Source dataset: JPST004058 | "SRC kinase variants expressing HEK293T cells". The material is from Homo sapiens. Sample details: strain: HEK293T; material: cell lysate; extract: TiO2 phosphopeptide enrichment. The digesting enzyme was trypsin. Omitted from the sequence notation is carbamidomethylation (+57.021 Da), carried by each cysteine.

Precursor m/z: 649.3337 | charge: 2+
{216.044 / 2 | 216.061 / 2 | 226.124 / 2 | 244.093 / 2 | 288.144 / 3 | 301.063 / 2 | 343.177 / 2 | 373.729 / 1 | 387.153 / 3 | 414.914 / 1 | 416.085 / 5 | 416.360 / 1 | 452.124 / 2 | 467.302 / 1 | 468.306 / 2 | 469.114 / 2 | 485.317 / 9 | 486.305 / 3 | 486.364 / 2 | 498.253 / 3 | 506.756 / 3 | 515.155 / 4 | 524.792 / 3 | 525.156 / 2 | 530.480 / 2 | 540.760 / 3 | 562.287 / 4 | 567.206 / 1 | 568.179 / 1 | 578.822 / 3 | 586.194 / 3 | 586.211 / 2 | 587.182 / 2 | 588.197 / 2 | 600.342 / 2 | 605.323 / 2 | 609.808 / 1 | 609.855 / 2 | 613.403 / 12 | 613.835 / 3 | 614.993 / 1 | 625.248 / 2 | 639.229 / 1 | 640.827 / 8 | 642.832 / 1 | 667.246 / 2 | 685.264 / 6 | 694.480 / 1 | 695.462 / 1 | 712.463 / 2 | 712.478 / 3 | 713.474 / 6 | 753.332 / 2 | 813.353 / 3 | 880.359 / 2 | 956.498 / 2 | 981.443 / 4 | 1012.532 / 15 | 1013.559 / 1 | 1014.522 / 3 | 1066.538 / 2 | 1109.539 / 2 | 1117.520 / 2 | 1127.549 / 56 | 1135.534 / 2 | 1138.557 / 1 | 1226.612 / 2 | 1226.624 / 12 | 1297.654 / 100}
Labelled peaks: 216.04 Imm-Y(ph), 416.09 int(DGY(ph)), 467.30 y4-H2O, 485.32 y4, 498.25 y8-NH3++, 506.76 y8++, 515.16 int(VDGY(ph)), 568.18 b5-H2O, 586.19 b5, 600.34 parent-H3PO4++, 613.40 y5, 640.83 parent-NH3++, 667.25 b6-H2O, 685.26 b6, 712.48 y6, 813.35 b7, 1012.53 y8, 1109.54 y9-H2O, 1127.55 y9, 1226.62 y10, 1297.65 parent
Match: AVDGY(ph)VKPQIK (confidence 99%)
Modifications: phosphorylation on Y5; Elemental formula: C56H93N14O19P; Theoretical neutral mass: 1296.6479 Da; Error: +3.8 ppm; Bond coverage: 6 of 10; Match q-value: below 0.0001; Residues the ladder does not order: G4-Y5, P8-K11